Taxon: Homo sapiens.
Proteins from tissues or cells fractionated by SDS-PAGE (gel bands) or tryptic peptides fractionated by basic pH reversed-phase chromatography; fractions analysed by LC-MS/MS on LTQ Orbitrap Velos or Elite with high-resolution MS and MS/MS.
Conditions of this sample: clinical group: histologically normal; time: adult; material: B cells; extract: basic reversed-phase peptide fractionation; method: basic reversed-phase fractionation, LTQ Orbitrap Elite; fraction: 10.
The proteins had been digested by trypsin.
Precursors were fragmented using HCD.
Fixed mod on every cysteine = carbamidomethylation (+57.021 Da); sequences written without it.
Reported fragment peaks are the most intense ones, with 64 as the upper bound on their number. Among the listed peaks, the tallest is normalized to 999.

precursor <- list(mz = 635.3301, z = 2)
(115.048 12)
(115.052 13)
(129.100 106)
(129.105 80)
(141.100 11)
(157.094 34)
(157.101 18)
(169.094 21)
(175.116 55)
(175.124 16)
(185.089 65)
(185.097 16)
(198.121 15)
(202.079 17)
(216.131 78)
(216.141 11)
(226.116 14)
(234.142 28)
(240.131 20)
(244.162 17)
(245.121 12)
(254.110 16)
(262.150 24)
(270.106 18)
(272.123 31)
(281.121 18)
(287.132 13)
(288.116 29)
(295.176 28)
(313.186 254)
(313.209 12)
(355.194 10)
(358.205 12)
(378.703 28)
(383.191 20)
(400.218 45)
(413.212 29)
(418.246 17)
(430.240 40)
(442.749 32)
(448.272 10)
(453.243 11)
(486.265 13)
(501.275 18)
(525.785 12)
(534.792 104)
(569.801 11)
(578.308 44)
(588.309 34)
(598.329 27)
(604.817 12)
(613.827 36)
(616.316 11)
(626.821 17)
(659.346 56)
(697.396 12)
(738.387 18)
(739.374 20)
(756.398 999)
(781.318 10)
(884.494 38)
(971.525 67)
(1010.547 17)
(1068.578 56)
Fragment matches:
  175.116 y1
  262.150 y2
  430.240 y4
  501.275 y5
  588.309 y6
  659.346 y7
  756.398 y8
  378.703 y8²⁺
  884.494 y9
  442.749 y9²⁺
  971.525 y10
  486.265 y10²⁺
  1068.578 y11
  534.792 y11²⁺
  578.308 y12²⁺
  115.052 b1
  202.079 b2
  245.121 y2-NH3
  413.212 y4-NH3
  738.387 y8-H2O
  739.374 y8-NH3
  525.785 y11-H2O²⁺
  281.121 b3-H2O
  626.821 precursor-NH3²⁺
  272.123 SPS internal
  295.176 PSK-H2O internal
  313.186 PSK internal
  400.218 SPSK internal
Peptide call: [+43.0058]-ASPSKPASAPASR
Conf.: 99%
Calculated monoisotopic mass: 1268.6473 Da | Mass error: -1.3 ppm | Intensity explained: 71% | Bond coverage: 11 of 12 | From protein: Microtubule-associated protein 4 (MAP4, P27816) | Species: Homo sapiens | Precursor neutral mass: 1268.646 Da | Order taken from the database: P10-A11